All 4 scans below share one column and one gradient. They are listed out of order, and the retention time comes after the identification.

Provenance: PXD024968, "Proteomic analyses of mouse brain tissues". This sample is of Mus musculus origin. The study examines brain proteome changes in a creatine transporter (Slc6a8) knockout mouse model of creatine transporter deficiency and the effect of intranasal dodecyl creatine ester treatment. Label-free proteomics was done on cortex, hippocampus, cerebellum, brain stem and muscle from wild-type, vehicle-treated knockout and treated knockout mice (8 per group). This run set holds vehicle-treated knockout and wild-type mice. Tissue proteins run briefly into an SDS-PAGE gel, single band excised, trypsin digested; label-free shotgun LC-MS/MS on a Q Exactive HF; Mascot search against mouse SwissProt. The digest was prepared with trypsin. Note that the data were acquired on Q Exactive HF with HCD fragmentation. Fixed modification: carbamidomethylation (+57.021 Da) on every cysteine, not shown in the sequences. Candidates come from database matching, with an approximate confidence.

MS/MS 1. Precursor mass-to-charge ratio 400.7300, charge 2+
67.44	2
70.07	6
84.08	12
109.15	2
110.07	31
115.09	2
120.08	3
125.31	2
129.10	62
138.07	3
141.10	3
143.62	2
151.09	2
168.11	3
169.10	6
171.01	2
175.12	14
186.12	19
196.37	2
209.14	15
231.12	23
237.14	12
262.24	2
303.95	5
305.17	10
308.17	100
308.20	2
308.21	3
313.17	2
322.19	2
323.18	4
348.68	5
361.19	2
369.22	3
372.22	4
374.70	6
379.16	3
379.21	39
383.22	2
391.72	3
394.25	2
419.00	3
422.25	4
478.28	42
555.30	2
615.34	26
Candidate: GKHVGFR
ID confidence: 99%
Next best: none found
Ions assigned: 84.08 = imm. K-17 | 110.07 = imm. H | 120.08 = imm. F | 168.11 = b2-18 | 169.10 = b2-17 | 175.12 = y1 | 186.12 = b2 | 209.14 = internal-HV-28 | 237.14 = internal-HV | 305.17 = b3-18 | 308.17 = y5(2+) | 322.19 = y2 | 323.18 = b3 | 372.22 = y6(2+) | 379.21 = y3 | 391.72 = parent-18(2+) | 422.25 = b4 | 478.28 = y4 | 615.34 = y5
Eluted at 7.6 min

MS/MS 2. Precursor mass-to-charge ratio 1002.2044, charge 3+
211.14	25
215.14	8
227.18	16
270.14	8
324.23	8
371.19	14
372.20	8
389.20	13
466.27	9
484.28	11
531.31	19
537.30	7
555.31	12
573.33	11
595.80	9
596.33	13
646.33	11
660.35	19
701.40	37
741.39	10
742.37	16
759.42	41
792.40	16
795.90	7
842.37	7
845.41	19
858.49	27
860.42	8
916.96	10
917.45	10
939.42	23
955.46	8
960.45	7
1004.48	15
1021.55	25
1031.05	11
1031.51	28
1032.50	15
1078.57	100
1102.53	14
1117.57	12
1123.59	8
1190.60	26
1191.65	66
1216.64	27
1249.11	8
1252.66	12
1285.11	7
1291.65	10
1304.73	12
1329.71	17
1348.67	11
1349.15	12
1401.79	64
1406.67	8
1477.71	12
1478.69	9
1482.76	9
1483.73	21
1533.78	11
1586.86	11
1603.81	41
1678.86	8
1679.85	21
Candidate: SSITLAWGKPVYDGGAPIIGYVVEMRPK
ID confidence: 99%
Next best: none found
Ions assigned: 211.14 = internal-PI | 215.14 = internal-IT | 227.18 = internal-II | 270.14 = b3-18 | 324.23 = internal-PII | 371.19 = b4-18 | 372.20 = internal-WGK | 389.20 = b4 | 484.28 = b5-18 | 531.31 = y4 | 555.31 = b6-18 | 573.33 = b6 | 596.33 = y10(2+) | 660.35 = y5 | 701.40 = y12(2+) | 741.39 = b7-18 | 759.42 = b7 | 858.49 = y7 | 1021.55 = y8 | 1031.05 = y19(2+) | 1078.57 = y9 | 1123.59 = b22(2+) | 1191.65 = y10 | 1216.64 = y22(2+) | 1304.73 = y11 | 1401.79 = y12 | 1586.86 = y15 | 1603.81 = b16
Eluted at 78.0 min

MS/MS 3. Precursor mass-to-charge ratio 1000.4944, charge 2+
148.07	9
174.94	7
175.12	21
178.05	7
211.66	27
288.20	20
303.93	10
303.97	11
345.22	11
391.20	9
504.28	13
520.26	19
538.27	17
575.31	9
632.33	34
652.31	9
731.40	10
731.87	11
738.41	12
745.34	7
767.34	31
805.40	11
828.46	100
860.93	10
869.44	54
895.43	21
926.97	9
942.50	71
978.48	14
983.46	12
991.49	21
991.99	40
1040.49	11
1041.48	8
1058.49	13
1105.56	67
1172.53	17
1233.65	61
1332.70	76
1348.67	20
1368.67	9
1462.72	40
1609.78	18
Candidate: FDKFNDKYNPVGASELR
ID confidence: 99%
Next best: none found
Ions assigned: 175.12 = y1 | 288.20 = y2 | 391.20 = b3 | 504.28 = y4 | 520.26 = b4-18 | 538.27 = b4 | 575.31 = y5 | 632.33 = y6 | 652.31 = b5 | 731.40 = y7 | 731.87 = y13(2+) | 767.34 = b6 | 805.40 = y14(2+) | 828.46 = y8 | 860.93 = y15-17(2+) | 869.44 = y15(2+) | 895.43 = b7 | 926.97 = y16(2+) | 942.50 = y9 | 991.49 = parent-18(2+) | 991.99 = parent-17(2+) | 1040.49 = b8-18 | 1041.48 = b8-17 | 1058.49 = b8 | 1105.56 = y10 | 1172.53 = b9 | 1233.65 = y11 | 1348.67 = y12 | 1368.67 = b11 | 1462.72 = y13 | 1609.78 = y14
Eluted at 40.9 min

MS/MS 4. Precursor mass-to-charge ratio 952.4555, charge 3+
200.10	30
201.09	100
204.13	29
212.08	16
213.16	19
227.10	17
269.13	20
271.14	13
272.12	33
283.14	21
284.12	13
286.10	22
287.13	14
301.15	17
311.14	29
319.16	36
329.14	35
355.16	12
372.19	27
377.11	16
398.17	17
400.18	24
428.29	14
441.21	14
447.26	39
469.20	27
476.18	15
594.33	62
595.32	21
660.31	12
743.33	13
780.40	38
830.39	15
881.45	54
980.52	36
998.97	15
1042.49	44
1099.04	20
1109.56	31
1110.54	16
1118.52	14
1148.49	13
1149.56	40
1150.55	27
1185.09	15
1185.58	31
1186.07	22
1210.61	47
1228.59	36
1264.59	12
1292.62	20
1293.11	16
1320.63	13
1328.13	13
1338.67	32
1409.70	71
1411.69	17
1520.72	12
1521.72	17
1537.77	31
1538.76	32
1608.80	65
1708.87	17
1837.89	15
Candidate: AEAGASATLSCEVAQAQTEVTWFKDGK
ID confidence: 99%
Next best: none found
Ions assigned: 200.10 = internal-AQ | 201.09 = b2 | 204.13 = y2 | 271.14 = internal-AQA | 272.12 = b3 | 287.13 = internal-AGAS | 301.15 = y3-18 | 311.14 = b4-18 | 319.16 = y3 | 329.14 = b4 | 372.19 = a5 | 377.11 = internal-SCE | 400.18 = b5 | 447.26 = y4 | 469.20 = b6-18 | 476.18 = internal-SCEV | 594.33 = y5 | 780.40 = y6 | 881.45 = y7 | 980.52 = y8 | 998.97 = y17(2+) | 1042.49 = y18(2+) | 1099.04 = y19(2+) | 1109.56 = y9 | 1148.49 = b12 | 1149.56 = y20(2+) | 1185.09 = y21(2+) | 1185.58 = y21(2+)+i | 1210.61 = y10 | 1228.59 = y22(2+) | 1292.62 = y24(2+) | 1328.13 = y25(2+) | 1338.67 = y11 | 1409.70 = y12 | 1520.72 = y13-17 | 1521.72 = y13-17+i | 1537.77 = y13 | 1608.80 = y14
Eluted at 74.1 min